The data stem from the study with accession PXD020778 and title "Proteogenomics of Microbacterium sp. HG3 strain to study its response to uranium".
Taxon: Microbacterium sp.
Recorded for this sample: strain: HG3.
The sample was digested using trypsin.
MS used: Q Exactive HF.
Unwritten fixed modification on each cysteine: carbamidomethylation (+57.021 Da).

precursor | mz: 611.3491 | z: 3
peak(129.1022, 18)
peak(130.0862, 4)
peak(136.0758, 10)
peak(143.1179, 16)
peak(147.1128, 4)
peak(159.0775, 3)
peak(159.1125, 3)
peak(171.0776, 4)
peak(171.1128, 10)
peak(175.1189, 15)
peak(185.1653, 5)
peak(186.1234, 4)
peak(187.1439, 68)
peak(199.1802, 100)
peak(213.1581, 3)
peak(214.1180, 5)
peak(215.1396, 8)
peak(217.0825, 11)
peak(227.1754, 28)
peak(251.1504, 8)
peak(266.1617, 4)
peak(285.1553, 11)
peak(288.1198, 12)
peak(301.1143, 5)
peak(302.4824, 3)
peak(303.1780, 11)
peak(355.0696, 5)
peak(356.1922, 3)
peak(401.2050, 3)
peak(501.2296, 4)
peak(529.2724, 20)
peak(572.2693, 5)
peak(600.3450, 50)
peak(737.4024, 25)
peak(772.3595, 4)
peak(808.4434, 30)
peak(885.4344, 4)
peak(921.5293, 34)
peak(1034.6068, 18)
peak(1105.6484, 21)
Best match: LITDAGGVAIIAHPVTAGR, probability 99%
Formula: C81H138N24O24
Mass error: -3.3 ppm
Explained intensity: 80%
Bonds covered: 9 of 18
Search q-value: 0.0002
Precursor neutral mass: 1831.025 Da
Residues the ladder does not order: T3-V8, P14-T16, A17-G18
Fragment annotation:
175.1189 → y1
303.1780 → y3
600.3450 → y6
737.4024 → y7
808.4434 → y8
921.5293 → y9
1034.6068 → y10
1105.6484 → y11
227.1754 → b2
199.1802 → a2
143.1179 → internal VA-28
171.1128 → internal VA
187.1439 → internal IT-28
214.1180 → internal GGV
215.1396 → internal IT
217.0825 → internal TD
285.1553 → internal AGGV
288.1198 → internal TDA
301.1143 → internal DAGG
401.2050 → internal ITDA